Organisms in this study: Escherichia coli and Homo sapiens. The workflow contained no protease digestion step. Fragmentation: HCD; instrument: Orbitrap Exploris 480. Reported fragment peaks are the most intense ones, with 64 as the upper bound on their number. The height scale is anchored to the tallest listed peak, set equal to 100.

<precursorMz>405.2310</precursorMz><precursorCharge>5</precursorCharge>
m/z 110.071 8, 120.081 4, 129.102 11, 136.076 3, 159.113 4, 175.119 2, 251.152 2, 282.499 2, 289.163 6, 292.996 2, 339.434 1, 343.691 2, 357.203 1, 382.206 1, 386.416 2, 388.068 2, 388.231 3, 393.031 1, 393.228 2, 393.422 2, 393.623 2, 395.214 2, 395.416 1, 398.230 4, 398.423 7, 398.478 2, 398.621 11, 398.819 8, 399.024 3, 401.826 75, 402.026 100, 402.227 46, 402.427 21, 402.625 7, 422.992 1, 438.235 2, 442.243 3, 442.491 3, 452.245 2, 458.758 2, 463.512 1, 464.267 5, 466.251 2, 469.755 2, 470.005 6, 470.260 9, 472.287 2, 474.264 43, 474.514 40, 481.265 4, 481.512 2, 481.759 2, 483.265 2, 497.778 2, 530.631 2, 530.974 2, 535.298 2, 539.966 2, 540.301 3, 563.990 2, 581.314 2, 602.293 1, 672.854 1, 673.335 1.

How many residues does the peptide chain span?
Length: 15 residues.

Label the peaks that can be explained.
- y1, 175.119
- y2, 289.163
- y3, 388.231
- y4, 535.298
- y7++, 464.267
- y9++, 581.314
- b2++, 129.102
- p-NH3^5, 401.826
- internal-HRVF, 540.301
- imm(H), 110.071
- imm(F), 120.081
- imm(Y), 136.076
- p-NH3^5 isotope, 402.026
- p-NH3^5 2nd isotope, 402.227
- p-NH3^5 3rd isotope, 402.427

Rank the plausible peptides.
KKYRREAYHRVFVNR - 99%

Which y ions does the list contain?
y1, y2, y3, y4, y7 and y9.

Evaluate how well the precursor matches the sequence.
Taking 405.2310 as the calculated m/z, the error equals +0.1 ppm.

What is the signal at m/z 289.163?
m/z 289.163 is assigned as y2, that is, the last 2 residues (NR), charge 1+.

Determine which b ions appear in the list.
b2.